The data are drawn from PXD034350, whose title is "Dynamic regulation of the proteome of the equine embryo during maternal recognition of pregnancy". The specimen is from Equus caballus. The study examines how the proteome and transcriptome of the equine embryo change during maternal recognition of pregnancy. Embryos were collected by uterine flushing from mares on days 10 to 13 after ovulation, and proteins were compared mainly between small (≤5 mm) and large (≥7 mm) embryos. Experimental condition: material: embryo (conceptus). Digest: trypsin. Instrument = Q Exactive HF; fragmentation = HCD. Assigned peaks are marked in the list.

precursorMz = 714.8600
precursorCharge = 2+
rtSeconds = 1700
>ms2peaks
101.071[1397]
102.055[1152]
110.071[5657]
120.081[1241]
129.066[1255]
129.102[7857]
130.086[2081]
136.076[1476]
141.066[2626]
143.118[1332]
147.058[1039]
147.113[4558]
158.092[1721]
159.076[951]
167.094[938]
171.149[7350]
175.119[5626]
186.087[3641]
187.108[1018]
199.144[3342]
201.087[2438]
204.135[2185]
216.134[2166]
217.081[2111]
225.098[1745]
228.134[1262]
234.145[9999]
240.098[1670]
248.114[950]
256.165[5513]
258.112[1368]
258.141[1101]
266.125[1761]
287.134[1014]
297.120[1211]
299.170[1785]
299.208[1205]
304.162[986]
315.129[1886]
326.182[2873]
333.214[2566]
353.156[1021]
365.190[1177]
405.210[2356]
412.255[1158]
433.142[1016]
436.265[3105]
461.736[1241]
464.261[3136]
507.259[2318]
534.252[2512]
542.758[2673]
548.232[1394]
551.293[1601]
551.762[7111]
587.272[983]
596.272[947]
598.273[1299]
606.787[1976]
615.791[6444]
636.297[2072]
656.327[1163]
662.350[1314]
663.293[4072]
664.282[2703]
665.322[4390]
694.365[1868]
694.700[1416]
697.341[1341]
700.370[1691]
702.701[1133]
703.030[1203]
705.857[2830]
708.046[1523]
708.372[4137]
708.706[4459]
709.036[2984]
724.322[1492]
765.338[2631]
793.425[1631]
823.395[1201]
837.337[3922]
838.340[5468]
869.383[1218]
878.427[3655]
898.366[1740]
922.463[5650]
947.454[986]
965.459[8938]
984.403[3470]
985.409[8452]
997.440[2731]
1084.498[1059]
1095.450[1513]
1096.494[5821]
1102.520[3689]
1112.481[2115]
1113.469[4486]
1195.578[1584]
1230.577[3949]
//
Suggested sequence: not identified
Precursor neutral mass: 1427.705 Da